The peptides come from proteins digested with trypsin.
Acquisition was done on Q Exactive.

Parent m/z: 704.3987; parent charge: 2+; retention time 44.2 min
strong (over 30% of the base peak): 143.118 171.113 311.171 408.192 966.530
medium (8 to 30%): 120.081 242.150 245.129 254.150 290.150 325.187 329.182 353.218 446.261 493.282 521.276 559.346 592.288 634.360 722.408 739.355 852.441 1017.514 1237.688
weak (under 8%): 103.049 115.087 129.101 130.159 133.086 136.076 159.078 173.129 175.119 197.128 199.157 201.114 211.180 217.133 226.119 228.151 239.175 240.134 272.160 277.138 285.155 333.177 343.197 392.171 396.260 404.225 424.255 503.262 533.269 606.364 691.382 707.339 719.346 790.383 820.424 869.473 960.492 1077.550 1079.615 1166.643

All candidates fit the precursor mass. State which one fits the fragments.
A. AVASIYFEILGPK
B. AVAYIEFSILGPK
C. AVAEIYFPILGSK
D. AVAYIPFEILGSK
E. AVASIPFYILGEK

Selected: E, AVASIPFYILGEK. Counting the matched b and y ions gives 7 for A, 4 for B, 4 for C, 4 for D and 12 for E.

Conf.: 0.99
Fragment annotation:
ion	m/z
imm. F	120.081
y1-H2O	129.101
imm. Y	136.076
a2	143.118
int. AS	159.078
b2	171.113
int. PF-CO	217.133
b3	242.150
int. PF	245.129
int. ASI-H2O	254.150
int. ASI	272.160
b4-H2O	311.171
b4	329.182
y3	333.177
int. PFY	408.192
b5-H2O	424.255
y4	446.261
int. IPFY	521.276
y5	559.346
int. PFYIL	634.360
int. PFYILG	691.382
y6	722.408
y7	869.473
y8	966.530
y9	1079.615
y10	1166.643
y11	1237.688
Likely also present: VANIFEEETPQIFSLC[Carbamidomethyl]GR, charge 3, m/z 704.01; its peaks: y1 175.119, b3 285.155, y3 392.171, y5 592.288, y6 739.355, y7 852.441, y9 1077.550